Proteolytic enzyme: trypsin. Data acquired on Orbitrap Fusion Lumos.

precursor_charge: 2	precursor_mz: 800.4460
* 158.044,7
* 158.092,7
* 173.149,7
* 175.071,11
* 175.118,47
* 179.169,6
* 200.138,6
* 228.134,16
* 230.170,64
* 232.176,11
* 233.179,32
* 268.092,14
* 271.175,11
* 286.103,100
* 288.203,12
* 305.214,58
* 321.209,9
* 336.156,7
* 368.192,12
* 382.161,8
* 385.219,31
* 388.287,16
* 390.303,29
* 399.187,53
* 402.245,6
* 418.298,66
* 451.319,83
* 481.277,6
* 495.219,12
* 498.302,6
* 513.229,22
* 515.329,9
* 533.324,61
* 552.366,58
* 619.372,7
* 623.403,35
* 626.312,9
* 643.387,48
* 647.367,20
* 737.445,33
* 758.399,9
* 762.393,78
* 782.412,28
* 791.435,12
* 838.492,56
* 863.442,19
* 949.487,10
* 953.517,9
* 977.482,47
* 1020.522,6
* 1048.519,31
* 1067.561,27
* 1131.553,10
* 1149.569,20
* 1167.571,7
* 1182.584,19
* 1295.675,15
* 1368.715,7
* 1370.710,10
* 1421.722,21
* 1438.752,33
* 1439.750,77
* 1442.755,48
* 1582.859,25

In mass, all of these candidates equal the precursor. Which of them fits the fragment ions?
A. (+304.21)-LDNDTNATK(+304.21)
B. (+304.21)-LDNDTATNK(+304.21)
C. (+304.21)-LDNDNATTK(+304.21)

A ((+304.21)-LDNDTNATK(+304.21)). Matched b and y ions stand at 16 for A, 12 for B and 12 for C.

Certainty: very strong
Assignments: y(1) at 451.319 | b(4) at 762.393 | b(1) at 418.298 | b(2) at 533.324 | tag ion at 305.214 | y(2) at 552.366 | y(5) at 838.492 | b(6) at 977.482 | y(3) at 623.403 | y(4) at 737.445 | b(7) at 1048.519 | a(1) at 390.303 | y(7) at 1067.561 | b(8) at 1149.569 | b(3) at 647.367 | b(5) at 863.442 | y(8) at 1182.584 | prec-H2O(2+) at 791.435 | b(8)-H2O at 1131.553 | a(6) at 949.487 | y(6) at 953.517 | a(3) at 619.372 | a(7) at 1020.522